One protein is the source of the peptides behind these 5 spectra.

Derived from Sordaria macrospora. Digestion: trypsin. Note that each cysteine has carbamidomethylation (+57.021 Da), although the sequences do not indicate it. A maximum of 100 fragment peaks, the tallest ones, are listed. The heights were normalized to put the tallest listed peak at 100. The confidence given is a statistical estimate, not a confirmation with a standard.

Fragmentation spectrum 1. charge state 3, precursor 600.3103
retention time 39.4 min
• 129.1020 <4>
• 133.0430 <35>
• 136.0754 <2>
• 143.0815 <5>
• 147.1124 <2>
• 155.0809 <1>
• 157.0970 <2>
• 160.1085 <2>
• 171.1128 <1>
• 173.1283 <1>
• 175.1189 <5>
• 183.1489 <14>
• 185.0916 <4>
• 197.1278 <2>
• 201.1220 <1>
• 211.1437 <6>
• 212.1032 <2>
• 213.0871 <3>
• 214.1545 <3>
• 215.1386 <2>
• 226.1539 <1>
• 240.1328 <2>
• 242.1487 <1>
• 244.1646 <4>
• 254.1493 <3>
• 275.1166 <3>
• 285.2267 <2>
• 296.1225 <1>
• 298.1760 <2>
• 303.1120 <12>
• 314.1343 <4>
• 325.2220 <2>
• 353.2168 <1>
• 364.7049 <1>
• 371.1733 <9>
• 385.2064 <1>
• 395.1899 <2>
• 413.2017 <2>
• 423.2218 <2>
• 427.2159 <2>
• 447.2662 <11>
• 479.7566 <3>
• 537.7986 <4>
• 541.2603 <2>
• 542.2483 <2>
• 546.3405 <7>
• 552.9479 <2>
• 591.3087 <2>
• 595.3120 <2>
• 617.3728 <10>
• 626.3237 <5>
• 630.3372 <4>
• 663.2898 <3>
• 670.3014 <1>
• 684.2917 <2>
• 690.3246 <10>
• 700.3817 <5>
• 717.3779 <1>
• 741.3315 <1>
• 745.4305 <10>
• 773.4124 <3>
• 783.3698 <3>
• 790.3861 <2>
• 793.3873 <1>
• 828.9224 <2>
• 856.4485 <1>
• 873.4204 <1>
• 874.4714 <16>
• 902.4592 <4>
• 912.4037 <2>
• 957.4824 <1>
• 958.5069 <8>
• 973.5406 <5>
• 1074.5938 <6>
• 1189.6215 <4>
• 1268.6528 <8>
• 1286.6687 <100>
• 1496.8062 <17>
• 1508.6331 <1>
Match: AACPLPDTVEQAVGSKR
Est. probability: 0.99
Alternative assignments: n/a
Peaks accounted for: [(129.1020, "internal VG-CO"), (133.0430, "imm(C(cam))"), (143.0815, "b2+"), (157.0970, "internal VG"), (171.1128, "internal AV"), (173.1283, "internal TV-CO"), (175.1189, "y1+"), (183.1489, "internal PL-CO"), (185.0916, "internal PD-CO"), (201.1220, "internal TV"), (211.1437, "internal PL"), (213.0871, "internal PD"), (275.1166, "a3+"), (296.1225, "internal PDT-H2O"), (303.1120, "b3+"), (314.1343, "internal PDT"), (364.7049, "y7-NH3++"), (371.1733, "internal CPL"), (413.2017, "internal PDTV"), (423.2218, "internal PLPD"), (427.2159, "internal LPDT"), (447.2662, "y4+"), (537.7986, "y10++"), (542.2483, "internal PDTVE"), (546.3405, "y5+"), (552.9479, "y15+++"), (595.3120, "y11++"), (617.3728, "y6+"), (670.3014, "internal PDTVEQ"), (700.3817, "y13++"), (745.4305, "y7+"), (828.9224, "y15++"), (874.4714, "y8+"), (973.5406, "y9+"), (1074.5938, "y10+"), (1189.6215, "y11+"), (1268.6528, "y12-H2O+"), (1286.6687, "y12+"), (1496.8062, "y14+")]

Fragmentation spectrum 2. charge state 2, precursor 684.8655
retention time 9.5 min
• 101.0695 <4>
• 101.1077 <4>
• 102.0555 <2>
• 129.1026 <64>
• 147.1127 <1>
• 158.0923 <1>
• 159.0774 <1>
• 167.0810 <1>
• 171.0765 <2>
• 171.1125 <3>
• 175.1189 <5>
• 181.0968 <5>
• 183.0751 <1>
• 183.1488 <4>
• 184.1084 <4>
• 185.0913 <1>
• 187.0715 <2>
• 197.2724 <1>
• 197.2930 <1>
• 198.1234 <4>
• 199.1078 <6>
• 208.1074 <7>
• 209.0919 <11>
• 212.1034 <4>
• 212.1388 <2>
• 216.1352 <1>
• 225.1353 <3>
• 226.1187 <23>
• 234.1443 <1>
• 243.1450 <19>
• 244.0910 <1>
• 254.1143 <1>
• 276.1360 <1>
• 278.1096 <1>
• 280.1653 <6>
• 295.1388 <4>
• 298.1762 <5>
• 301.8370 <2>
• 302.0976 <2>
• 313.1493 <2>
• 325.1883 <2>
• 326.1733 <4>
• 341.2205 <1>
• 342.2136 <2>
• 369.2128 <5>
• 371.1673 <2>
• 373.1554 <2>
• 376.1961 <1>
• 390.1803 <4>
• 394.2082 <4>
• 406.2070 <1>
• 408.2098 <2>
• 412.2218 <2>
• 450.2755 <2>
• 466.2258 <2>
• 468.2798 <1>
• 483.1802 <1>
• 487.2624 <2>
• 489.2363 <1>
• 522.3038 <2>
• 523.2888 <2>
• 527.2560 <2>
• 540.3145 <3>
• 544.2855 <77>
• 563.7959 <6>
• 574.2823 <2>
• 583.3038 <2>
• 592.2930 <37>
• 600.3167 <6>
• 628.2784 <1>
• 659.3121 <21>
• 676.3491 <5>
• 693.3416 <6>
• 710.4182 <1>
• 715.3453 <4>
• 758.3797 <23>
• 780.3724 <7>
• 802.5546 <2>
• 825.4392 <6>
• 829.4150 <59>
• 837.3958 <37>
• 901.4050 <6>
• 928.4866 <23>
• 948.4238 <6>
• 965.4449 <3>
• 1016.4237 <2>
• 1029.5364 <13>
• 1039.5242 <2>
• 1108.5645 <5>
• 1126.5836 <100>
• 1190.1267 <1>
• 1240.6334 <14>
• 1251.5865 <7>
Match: KNPTVAVDGPSQR
Est. probability: 0.99
Alternative assignments: n/a
Peaks accounted for: [(101.0695, "imm(Q)"), (101.1077, "a1+"), (158.0923, "y1-NH3+"), (167.0810, "internal PS-H2O"), (171.1125, "internal VA"), (175.1189, "y1+"), (181.0968, "internal PT-H2O"), (184.1084, "internal NP-CO"), (185.0913, "internal PS"), (199.1078, "internal PT"), (212.1034, "internal NP"), (225.1353, "b2-H2O+"), (226.1187, "b2-NH3+"), (243.1450, "b2+"), (280.1653, "internal PTV-H2O"), (295.1388, "internal NPT-H2O"), (298.1762, "internal PTV"), (313.1493, "internal NPT"), (369.2128, "internal PTVA"), (406.2070, "y8-H2O++"), (412.2218, "internal NPTV"), (468.2798, "internal PTVAV"), (487.2624, "y4+"), (522.3038, "b5-H2O+"), (523.2888, "b5-NH3+"), (527.2560, "y5-NH3+"), (540.3145, "b5+"), (544.2855, "y5+"), (563.7959, "y11++"), (659.3121, "y6+"), (676.3491, "precursor-NH3++"), (710.4182, "b7+"), (758.3797, "y7+"), (825.4392, "b8+"), (829.4150, "y8+"), (928.4866, "y9+"), (1029.5364, "y10+"), (1108.5645, "y11-H2O+"), (1126.5836, "y11+"), (1240.6334, "y12+")]
Probable co-eluting peptide: KM(+15.99)NPIDGENAQGSTPSSSSK/3 at m/z 684.32, with y1+ 147.1127, y2+ 234.1443, b2+ 276.1360, b3+ 390.1803, y4+ 408.2098, y6+ 592.2930, b5+ 600.3167, y7+ 693.3416, b6+ 715.3453, y8+ 780.3724, y9+ 837.3958, b8+ 901.4050

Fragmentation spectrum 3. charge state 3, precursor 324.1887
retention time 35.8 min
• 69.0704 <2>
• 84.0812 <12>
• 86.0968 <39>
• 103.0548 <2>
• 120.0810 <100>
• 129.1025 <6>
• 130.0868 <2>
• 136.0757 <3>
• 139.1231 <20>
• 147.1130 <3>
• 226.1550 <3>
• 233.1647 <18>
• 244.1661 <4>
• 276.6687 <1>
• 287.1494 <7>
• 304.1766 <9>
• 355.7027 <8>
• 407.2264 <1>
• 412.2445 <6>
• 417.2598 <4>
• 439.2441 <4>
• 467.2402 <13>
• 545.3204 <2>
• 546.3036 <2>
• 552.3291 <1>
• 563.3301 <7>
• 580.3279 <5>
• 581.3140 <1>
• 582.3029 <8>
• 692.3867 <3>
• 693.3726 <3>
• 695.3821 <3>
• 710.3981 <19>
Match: FIFRYPK
Est. probability: 0.99
Alternative assignments: n/a
Peaks accounted for: [(84.0812, "imm(K-NH3)"), (86.0968, "imm(L/I)"), (120.0810, "imm(F)"), (129.1025, "y1-H2O+"), (130.0868, "y1-NH3+"), (136.0757, "imm(Y)"), (147.1130, "y1+"), (226.1550, "y2-H2O+"), (233.1647, "a2+"), (244.1661, "y2+"), (304.1766, "internal FR"), (355.7027, "y5++"), (407.2264, "y3+"), (412.2445, "y6++"), (417.2598, "internal IFR"), (467.2402, "internal FRY"), (545.3204, "y4-H2O+"), (546.3036, "y4-NH3+"), (563.3301, "y4+"), (580.3279, "internal IFRY"), (693.3726, "y5-NH3+"), (710.3981, "y5+")]

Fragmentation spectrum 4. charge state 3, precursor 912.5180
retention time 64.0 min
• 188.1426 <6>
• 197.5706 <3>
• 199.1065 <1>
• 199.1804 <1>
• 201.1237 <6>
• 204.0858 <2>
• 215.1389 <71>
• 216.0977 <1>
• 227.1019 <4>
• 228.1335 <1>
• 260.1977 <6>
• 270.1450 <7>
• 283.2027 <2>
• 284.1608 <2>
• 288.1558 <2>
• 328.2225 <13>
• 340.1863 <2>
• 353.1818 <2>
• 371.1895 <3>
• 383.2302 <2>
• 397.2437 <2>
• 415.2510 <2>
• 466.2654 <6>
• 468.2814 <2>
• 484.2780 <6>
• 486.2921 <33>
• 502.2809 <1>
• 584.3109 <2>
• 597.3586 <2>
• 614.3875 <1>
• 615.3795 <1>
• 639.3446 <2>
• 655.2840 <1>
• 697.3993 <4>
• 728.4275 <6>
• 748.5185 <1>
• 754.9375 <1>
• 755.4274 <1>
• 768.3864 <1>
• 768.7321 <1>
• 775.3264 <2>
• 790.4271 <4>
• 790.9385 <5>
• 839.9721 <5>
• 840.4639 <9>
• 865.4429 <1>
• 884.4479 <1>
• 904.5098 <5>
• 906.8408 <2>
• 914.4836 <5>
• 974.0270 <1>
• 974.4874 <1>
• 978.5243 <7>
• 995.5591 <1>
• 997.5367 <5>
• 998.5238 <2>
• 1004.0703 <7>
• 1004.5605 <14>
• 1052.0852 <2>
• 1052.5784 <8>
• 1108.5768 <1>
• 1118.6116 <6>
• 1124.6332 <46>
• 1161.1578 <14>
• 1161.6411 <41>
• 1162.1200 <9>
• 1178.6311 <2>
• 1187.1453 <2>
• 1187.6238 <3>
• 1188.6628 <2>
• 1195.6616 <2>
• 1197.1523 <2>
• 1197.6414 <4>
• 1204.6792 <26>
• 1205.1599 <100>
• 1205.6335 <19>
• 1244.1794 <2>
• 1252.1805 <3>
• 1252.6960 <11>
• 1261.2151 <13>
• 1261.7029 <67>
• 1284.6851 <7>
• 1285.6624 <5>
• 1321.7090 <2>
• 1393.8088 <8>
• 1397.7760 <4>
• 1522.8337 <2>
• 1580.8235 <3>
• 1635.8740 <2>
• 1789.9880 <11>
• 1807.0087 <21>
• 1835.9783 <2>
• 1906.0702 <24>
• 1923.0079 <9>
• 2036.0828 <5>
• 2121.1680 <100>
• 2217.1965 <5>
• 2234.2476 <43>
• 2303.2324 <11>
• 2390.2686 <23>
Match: TLLSSINTVQVADRIPLGENKPELK
Est. probability: 0.99
Alternative assignments: n/a
Peaks accounted for: [(199.1065, "internal PE-CO"), (201.1237, "internal LS"), (215.1389, "b2+"), (216.0977, "internal NT"), (227.1019, "internal PE"), (228.1335, "internal IN"), (260.1977, "y2+"), (270.1450, "internal LSS-H2O"), (288.1558, "internal LSS"), (328.2225, "b3+"), (340.1863, "internal PEL"), (397.2437, "b4-H2O+"), (415.2510, "b4+"), (468.2814, "y4-H2O+"), (484.2780, "b5-H2O+"), (486.2921, "y4+"), (502.2809, "b5+"), (597.3586, "b6-H2O+"), (614.3875, "y5+"), (615.3795, "b6+"), (639.3446, "internal PLGENK"), (697.3993, "y12++"), (728.4275, "y6+"), (754.9375, "y13++"), (839.9721, "y15++"), (906.8408, "precursor-NH3+++"), (914.4836, "y8+"), (995.5591, "b19-H2O++"), (1004.0703, "y18++"), (1004.5605, "b19++"), (1052.0852, "y19-H2O++"), (1052.5784, "b20-H2O++"), (1124.6332, "y10+"), (1161.1578, "y21++"), (1195.6616, "y22-H2O++"), (1204.6792, "y22++"), (1252.1805, "y23-H2O++"), (1252.6960, "y23-NH3++"), (1261.2151, "y23++"), (1393.8088, "y12+"), (1789.9880, "y16-NH3+"), (1807.0087, "y16+"), (1906.0702, "y17+"), (2121.1680, "y19+"), (2217.1965, "y20-NH3+"), (2234.2476, "y20+"), (2303.2324, "y21-H2O+"), (2390.2686, "y22-H2O+")]

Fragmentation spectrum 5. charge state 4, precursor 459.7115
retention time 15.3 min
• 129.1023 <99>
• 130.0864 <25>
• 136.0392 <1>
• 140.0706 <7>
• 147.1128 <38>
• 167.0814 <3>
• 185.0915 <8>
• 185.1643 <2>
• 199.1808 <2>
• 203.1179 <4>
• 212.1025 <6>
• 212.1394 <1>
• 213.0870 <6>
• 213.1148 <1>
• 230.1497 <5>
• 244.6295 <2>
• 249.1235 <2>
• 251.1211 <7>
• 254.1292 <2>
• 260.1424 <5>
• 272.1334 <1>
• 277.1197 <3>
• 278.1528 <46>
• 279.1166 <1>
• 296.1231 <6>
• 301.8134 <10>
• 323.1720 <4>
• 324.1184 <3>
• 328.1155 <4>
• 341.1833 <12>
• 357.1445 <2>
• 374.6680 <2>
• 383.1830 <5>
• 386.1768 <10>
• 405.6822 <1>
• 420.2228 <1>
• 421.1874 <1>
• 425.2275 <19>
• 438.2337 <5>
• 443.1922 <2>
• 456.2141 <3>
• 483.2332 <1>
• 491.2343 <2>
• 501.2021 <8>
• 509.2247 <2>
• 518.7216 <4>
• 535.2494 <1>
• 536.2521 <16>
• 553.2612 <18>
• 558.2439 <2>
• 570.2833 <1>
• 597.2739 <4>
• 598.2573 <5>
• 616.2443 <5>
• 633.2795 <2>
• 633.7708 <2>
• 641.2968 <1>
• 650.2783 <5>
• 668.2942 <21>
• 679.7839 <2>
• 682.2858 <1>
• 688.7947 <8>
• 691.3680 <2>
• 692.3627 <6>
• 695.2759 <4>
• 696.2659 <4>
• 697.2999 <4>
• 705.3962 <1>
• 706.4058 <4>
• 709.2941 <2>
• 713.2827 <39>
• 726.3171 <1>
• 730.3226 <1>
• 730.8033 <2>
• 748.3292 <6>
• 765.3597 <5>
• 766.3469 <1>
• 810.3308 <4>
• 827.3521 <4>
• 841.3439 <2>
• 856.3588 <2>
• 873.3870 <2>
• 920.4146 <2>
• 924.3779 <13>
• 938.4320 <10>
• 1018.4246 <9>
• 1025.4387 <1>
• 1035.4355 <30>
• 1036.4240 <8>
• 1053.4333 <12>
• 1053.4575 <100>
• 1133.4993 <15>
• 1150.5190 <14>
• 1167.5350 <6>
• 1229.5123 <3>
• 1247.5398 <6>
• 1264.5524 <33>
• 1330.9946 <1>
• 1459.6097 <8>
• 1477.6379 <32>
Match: ETKPDDNRDPNEFMK
Est. probability: 0.99
Alternative assignments: n/a
Peaks accounted for: [(129.1023, "y1-H2O+"), (130.0864, "y1-NH3+"), (147.1128, "y1+"), (212.1025, "internal PN"), (212.1394, "internal TK-H2O"), (213.0870, "b2-H2O+"), (213.1148, "y3++"), (230.1497, "internal TK"), (249.1235, "internal EF-CO"), (251.1211, "internal FM-CO"), (260.1424, "y2-H2O+"), (272.1334, "internal RD"), (277.1197, "internal EF"), (278.1528, "y2+"), (279.1166, "internal FM"), (328.1155, "internal PDD"), (341.1833, "b3-H2O+"), (374.6680, "y6-NH3++"), (383.1830, "y6++"), (386.1768, "internal DNR"), (438.2337, "b4-H2O+"), (483.2332, "internal NRDP"), (501.2021, "internal DDNR"), (536.2521, "y4-H2O+"), (553.2612, "b5-H2O+"), (598.2573, "internal PDDNR"), (633.2795, "y10++"), (682.2858, "y11-NH3++"), (697.2999, "b12-H2O++"), (713.2827, "internal PDDNRD"), (730.3226, "y12-H2O++"), (730.8033, "y12-NH3++"), (748.3292, "y6-NH3+"), (765.3597, "y6+"), (938.4320, "b8-H2O+"), (1053.4575, "b9-H2O+"), (1133.4993, "y9-NH3+"), (1150.5190, "y9+"), (1247.5398, "y10-H2O+"), (1264.5524, "b11-H2O+"), (1459.6097, "y12-H2O+"), (1477.6379, "y12+")]

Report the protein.
Uncharacterized protein (SMACR_00634, A0A8S8ZTG5).

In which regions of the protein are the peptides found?
AACPLPDTVEQAVGSKR (155-171), FIFRYPK (273-279), TLLSSINTVQVADRIPLGENKPELK (588-612), KNPTVAVDGPSQR (616-628), ETKPDDNRDPNEFMK (642-656).

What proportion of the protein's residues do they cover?
A total of 77 of 701 residues (11%).